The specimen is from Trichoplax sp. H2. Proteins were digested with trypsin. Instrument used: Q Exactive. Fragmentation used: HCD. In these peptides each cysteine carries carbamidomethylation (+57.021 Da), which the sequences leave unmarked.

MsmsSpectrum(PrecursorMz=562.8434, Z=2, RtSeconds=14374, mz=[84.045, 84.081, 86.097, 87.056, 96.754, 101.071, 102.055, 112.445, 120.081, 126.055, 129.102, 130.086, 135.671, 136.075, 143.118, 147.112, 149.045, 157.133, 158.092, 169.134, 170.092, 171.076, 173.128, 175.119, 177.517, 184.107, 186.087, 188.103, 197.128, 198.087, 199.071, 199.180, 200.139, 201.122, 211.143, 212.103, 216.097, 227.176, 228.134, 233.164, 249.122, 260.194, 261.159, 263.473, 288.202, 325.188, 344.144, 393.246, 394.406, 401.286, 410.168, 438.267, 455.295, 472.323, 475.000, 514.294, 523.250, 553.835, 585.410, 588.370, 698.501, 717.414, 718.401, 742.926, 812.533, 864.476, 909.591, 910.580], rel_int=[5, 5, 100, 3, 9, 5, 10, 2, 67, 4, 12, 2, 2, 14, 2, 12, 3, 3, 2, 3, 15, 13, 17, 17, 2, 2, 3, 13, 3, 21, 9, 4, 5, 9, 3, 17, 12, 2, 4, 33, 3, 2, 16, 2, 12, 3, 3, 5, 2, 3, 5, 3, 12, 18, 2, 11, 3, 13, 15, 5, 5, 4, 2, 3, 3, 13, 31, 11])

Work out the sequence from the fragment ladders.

The neutral mass calculated from the precursor m/z 562.8434 and charge 2+ is 1123.672 Da.

We read the y series from the C-terminus, starting from water plus a proton (19.018):
y1 175.119: +156.101 = R
y2 288.202: +113.083 = L/I
y3 401.286: +113.084 = L/I
y4 472.323: +71.037 = A
y5 585.410: +113.087 = L/I
y7 812.533: +227.123 = a gap (could be A + R, or L/I + N, or Q + V, in either order)
y8 909.591: +97.058 = P
From the last y ion to the whole peptide (MH+): 215.09 = a gap (could be N + T, or Q + S, in either order)

Partial sequence: (215.09 Da)P(227.123 Da)LALLR. Mass does not tell L from I, so L stands for either.

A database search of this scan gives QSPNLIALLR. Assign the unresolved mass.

QS accounts for the 215.09 gap (calc. 215.091).
NL accounts for the 227.123 gap (calc. 227.127).
The peptide's calculated mass is 1123.671 Da.

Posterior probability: 99%
Peak annotations:
ion	m/z
imm(L/I)	86.097
y(8)+	909.591
b(2)-H2O+	198.087
y(4)+	472.323
internal PN	212.103
y(1)+	175.119
y(5)+	585.410
a(2)+	188.103
p-H2O++	553.835
b(2)+	216.097
y(2)+	288.202
y(8)++	455.295
b(2)-NH3+	199.071
imm(Q-NH3)	84.045
internal NL-CO	200.139
b(4)-NH3+	410.168
a(1)+	101.071
internal LI-CO	199.180
internal NL	228.134
y(3)+	401.286
b(5)-NH3+	523.250
internal PNLI	438.267
y(7)+	812.533
imm(N)	87.056
internal PNL	325.188
internal LI	227.176
internal PN-CO	184.107
y(1)-NH3+	158.092